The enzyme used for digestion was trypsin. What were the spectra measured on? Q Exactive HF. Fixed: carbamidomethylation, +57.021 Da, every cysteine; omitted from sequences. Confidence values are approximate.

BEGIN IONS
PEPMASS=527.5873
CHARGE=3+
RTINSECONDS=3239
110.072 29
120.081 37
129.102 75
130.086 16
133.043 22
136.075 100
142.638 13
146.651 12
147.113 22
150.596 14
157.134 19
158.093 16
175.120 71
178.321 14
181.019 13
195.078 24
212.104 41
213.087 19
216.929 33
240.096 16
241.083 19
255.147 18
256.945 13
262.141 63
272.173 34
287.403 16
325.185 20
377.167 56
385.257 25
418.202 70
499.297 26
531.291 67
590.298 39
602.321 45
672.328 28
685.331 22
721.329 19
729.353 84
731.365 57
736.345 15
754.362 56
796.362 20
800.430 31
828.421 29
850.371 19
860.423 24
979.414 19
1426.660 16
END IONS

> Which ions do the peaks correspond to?
y1+: 175.120
y3+: 418.202
y4+: 531.291
y6+: 731.365
y5+: 602.321
b5+: 590.298
y7+: 860.423
immonium C(cam): 133.043
b7+: 850.371
b8+: 979.414
b6+: 721.329
y1-NH3+: 158.093

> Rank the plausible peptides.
{"KTLCSMEEAINER": "99%"}